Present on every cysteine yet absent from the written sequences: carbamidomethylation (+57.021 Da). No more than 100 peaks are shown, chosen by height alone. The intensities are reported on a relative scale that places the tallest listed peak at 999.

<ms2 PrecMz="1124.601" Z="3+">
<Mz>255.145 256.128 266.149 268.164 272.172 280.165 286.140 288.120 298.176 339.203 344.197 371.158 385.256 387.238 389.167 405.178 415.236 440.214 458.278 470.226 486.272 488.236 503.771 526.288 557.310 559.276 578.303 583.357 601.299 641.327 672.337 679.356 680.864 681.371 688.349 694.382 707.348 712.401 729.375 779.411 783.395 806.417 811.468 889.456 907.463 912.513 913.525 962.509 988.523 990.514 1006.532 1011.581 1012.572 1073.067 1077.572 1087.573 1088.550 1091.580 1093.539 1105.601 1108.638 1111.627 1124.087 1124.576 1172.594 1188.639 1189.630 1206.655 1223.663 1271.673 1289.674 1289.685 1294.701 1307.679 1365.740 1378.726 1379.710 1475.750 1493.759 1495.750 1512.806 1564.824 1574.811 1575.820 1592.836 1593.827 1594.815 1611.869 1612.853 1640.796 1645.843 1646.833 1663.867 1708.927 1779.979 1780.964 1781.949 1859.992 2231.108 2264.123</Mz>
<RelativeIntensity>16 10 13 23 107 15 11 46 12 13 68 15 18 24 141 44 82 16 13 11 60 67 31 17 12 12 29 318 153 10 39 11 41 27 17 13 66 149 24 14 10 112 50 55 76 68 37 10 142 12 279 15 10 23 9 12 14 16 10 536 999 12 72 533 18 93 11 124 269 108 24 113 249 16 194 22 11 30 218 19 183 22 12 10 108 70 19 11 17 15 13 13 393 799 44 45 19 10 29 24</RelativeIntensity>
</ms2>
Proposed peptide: ALAGAGHEVTVVTTADVAPVFAADPVTVEPTLPR
Confidence: 99%
Formula: C151H243N39O48 | Theoretical neutral mass: 3370.7773 Da | Intensity explained: 82% | Observed mass: 3370.781 Da | Order not fixed by the main ion series: A1-H7, T14-A15, P30-T31, P33-R34
Peak assignments: 255.15 y2-NH3; 268.16 internal VAP; 272.17 y2; 280.17 internal PVT-H2O; 286.14 internal ADV; 288.12 internal TAD; 298.18 internal PVT; 344.20 internal PVF; 385.26 y3; 389.17 internal TTAD; 405.18 internal FAAD; 415.24 internal APVF; 486.27 internal PVFAA; 503.77 b11++; 526.29 internal PVTVE; 578.30 b7; 583.36 y5; 601.30 internal PVFAAD; 679.36 a8; 680.86 b15-H2O++; 681.37 b15-H2O++ M+1; 694.38 y6-H2O; 707.35 b8; 712.40 y6; 806.42 b9; 811.47 y7; 889.46 b10-H2O; 907.46 b10; 912.51 y8; 913.53 y8 M+1; 988.52 b11-H2O; 1006.53 b11; 1011.58 y9; 1105.60 b12; 1108.64 y10; 1188.64 b13-H2O; 1206.66 b13; 1223.66 y11; 1289.69 b14-H2O; 1294.70 y12; 1365.74 y13; 1378.73 b15; 1475.75 b16-H2O; 1493.76 b16; 1512.81 y14; 1574.81 b17-H2O; 1575.82 b17-H2O M+1; 1592.84 b17; 1593.83 b17 M+1; 1611.87 y15; 1645.84 b18-H2O; 1646.83 b18-H2O M+1; 1663.87 b18; 1708.93 y16; 1779.98 y17; 1859.99 b20

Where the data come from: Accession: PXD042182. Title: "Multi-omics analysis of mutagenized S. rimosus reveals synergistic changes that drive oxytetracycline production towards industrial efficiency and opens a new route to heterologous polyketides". The sample under study is from Streptomyces rimosus subsp. rimosus. Conditions of this sample: material: cells. Digestion: trypsin. Data were collected on Q Exactive HF. Multiply charged fragments may be listed at their singly charged m/z, since the data were charge-deconvoluted.